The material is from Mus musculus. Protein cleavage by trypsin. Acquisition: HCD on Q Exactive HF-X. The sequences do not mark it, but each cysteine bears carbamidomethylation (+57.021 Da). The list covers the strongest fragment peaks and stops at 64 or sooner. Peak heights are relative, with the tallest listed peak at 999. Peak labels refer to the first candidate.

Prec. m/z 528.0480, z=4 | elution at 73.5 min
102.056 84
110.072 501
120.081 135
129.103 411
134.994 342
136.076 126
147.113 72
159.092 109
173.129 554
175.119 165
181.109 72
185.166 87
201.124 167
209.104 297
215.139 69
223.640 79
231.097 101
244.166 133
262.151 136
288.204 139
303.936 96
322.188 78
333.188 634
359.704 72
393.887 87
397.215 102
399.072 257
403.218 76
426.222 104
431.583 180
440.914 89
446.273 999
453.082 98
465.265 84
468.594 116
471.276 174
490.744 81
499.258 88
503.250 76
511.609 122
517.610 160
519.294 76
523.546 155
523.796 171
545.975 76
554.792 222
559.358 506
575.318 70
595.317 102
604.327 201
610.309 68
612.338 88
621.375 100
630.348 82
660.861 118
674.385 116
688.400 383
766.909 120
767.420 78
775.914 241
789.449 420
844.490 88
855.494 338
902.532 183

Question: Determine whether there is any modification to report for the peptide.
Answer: No, there is none to report.

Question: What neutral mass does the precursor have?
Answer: Subtract 1.00728 from the m/z and multiply the result by 4: 2108.163 Da.

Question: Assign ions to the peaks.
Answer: immonium E 102.056; immonium H 110.072; y1+ 175.119; a2+ 181.109; b2+ 209.104; int(LT) 215.139; y4++ 223.640; int(TE) 231.097; y2+ 262.151; b3+ 322.188; y3+ 333.188; b8-H2O++ 359.704; b12+++ 403.218; b9++ 426.222; b13+++ 440.914; y4+ 446.273; b10++ 490.744; b15+++ 517.610; precursor-H2O++++ 523.546; precursor-NH3++++ 523.796; b11++ 554.792; y5+ 559.358; b12-H2O++ 595.317; b12++ 604.327; y6+ 688.400; b15-H2O++ 766.909; b15++ 775.914; y7+ 789.449; y8+ 902.532

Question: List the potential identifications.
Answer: HALKGAGTDEKVLTEIIASR
How sure: 99%

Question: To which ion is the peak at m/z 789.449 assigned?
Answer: m/z: 789.449 | Ion: y7+ | Description: the last 7 residues (TEIIASR), charge 1+